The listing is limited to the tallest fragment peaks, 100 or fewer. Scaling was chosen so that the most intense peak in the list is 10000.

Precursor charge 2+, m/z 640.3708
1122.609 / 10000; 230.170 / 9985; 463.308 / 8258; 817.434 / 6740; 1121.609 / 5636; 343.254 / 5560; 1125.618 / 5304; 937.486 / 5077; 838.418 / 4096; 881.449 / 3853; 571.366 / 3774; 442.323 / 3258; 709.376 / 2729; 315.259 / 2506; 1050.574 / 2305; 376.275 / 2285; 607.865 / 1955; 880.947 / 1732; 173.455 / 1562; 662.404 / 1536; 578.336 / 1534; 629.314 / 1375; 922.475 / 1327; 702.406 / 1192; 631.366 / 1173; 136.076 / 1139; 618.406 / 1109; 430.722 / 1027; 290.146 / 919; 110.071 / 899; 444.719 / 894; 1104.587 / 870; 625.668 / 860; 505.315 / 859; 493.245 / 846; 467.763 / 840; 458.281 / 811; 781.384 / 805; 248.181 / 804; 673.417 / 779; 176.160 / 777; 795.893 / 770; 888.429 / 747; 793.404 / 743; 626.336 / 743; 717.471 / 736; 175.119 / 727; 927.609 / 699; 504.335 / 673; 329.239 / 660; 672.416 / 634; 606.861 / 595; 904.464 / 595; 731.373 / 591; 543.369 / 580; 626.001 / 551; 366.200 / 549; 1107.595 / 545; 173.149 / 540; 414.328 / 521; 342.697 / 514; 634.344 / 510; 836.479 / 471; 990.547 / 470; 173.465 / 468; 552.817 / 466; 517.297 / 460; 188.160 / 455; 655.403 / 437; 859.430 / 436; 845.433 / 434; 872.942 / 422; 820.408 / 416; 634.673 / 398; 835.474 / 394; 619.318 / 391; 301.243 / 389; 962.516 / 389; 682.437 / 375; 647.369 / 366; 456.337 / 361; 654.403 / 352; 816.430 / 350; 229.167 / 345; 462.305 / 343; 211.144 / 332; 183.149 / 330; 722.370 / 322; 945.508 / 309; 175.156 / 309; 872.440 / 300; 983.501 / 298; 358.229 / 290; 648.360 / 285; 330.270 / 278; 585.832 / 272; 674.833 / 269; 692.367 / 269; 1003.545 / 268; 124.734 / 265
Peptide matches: {"[TMT6plex]-LVEMDSK[TMT6plex]": "firm, 99%"}
Mass error: +0.9 ppm
Matched intensity: 44%
Cleavages seen: 6 of 6
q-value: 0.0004
Protein: Superkiller complex protein 3 (SKIC3, Q6PGP7)
Order not shown by the fragments: none
Peak identities:
ion	m/z
tag ion	230.170
y2	463.308
b5	817.434
b1	343.254
y6	937.486
y5	838.418
b3	571.366
b2	442.323
y4	709.376
a1	315.259
y1	376.275
y3	578.336
b4	702.406
precursor-18^2	631.366
b6	904.464
a3	543.369
a2	414.328
y5-18	820.408

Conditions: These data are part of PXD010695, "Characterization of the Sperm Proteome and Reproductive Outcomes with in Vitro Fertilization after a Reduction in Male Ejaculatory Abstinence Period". Source species: Homo sapiens. Sample conditions: material: sperm from semen; clinical group: normal. Digestion was done with trypsin. Fragmentation: HCD; instrument: Orbitrap Fusion.